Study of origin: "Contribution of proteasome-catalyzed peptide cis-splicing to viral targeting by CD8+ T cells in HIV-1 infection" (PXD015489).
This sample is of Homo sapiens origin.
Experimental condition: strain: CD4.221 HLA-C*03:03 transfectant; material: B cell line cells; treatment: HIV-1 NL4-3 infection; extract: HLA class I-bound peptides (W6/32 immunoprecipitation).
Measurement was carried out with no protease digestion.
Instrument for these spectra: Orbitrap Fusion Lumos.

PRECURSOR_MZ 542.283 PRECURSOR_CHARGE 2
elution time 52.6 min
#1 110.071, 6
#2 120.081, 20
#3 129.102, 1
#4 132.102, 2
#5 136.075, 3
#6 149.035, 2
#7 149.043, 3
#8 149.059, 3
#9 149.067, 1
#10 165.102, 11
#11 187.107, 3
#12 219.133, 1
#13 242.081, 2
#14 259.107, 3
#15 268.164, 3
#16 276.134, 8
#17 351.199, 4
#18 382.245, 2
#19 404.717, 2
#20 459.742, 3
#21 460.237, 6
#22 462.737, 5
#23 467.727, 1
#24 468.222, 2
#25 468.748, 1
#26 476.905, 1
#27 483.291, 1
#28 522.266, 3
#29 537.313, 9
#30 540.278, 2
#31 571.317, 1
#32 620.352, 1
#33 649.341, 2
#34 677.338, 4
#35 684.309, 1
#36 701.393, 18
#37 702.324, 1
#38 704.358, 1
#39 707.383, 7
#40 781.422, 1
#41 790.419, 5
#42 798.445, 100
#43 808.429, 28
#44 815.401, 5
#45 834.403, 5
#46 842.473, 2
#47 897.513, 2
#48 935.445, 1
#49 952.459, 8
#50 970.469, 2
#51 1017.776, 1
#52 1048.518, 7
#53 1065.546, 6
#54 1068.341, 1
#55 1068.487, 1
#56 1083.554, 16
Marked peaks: 110.071 = Imm-H; 120.081 = Imm-F; 132.102 = y1; 259.107 = b2-NH3; 276.134 = b2; 382.245 = y3; 404.717 = y7++; 459.742 = y8-H2O++; 460.237 = y8-NH3++; 467.727 = b8-H2O++; 468.222 = b8-NH3++; 468.748 = y8++; 483.291 = y4; 620.352 = y5; 684.309 = b6-H2O; 702.324 = b6; 707.383 = y6; 790.419 = y7-H2O; 808.429 = y7; 815.401 = b7; 935.445 = b8-NH3; 952.459 = b8; 1083.554 = p
Best hit: FQTSHTLHL, 99%
Modifications: none; Monoisotopic mass: 1082.5509 Da; Cleavages seen: 8 of 8; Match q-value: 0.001; Precursor neutral mass: 1082.551 Da